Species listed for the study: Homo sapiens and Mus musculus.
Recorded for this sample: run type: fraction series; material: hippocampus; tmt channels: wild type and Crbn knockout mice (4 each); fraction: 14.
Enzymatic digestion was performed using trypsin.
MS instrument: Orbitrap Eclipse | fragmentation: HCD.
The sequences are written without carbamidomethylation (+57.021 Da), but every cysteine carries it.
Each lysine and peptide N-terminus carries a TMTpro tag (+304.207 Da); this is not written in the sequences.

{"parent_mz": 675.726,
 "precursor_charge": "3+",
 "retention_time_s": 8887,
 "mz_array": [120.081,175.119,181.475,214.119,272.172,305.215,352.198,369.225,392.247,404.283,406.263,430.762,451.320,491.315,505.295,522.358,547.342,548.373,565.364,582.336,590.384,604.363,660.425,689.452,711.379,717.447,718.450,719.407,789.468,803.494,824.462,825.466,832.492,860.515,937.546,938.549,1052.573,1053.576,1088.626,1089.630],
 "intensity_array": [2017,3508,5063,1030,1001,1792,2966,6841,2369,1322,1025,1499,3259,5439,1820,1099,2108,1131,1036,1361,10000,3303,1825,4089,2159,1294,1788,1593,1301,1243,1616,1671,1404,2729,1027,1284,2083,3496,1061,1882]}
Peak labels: 590.384 (b3), 369.225 (y3), 491.315 (b2), 689.452 (b4), 175.119 (y1), 352.198 (y3-NH3), 860.515 (b6), 392.247 (b1), 711.379 (y6), 1052.573 (y9), 305.215 (intact tag), 825.466 (y7 13C), 824.462 (y7), 582.336 (y5), 803.494 (b5), 1088.626 (b8), 214.119 (int(VN)), 937.546 (y8), 272.172 (y2)
Leading candidate: SVVVNGIDLLENVPPR, 0.99
PTMs: only the fixed ones; Formula: C84[13C]7H154N22[15N]2O27; Matched intensity: 57%; Neutral mass: 2024.156 Da; Residues the ladder does not order: N12-V13